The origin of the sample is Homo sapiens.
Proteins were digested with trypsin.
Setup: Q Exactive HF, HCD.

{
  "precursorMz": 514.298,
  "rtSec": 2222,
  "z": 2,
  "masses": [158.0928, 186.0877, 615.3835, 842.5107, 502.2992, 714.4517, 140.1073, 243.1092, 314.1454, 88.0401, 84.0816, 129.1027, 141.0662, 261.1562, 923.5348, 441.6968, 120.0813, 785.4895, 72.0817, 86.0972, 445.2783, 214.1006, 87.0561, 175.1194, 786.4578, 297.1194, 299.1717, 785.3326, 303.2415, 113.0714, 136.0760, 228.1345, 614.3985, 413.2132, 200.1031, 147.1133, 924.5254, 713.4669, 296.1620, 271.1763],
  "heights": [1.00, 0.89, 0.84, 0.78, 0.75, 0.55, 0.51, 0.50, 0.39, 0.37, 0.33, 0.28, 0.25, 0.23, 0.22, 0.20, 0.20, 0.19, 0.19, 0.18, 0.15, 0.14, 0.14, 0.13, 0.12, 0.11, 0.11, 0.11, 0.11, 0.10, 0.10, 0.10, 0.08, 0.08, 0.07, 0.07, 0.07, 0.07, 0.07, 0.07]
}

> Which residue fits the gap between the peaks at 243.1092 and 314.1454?
The gap is 71.0362, which matches alanine (A), residue mass 71.0371.

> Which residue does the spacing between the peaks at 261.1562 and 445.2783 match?
The spacing comes out at 184.1221. That corresponds to lysine (K) with propionylation, residue mass 184.1212.

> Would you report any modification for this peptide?
Yes (propionylation on K8).

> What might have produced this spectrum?
NAGAVIGK(prop)GGK, 0.90

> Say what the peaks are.
a2 158.0928; b2 186.0877; y6 615.3835; y9 842.5107; y5 502.2992; y7 714.4517; b3 243.1092; b4 314.1454; immonium K-NH3 84.0816; y1-H2O 129.1027; y3 261.1562; y8 785.4895; immonium V 72.0817; immonium L/I 86.0972; y4 445.2783; a1 87.0561; b4-NH3 297.1194; internal GK(prop)G 299.1717; internal GAV 228.1345; b5 413.2132; internal AGA 200.1031; y1 147.1133

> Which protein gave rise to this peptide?
Heterogeneous nuclear ribonucleoprotein K (HNRNPK, P61978), residues 53 to 63.

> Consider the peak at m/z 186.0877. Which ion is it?
Peak m/z 186.0877 -> b2: the first 2 residues (NA), charge 1+.

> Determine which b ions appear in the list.
b2, b3, b4 and b5.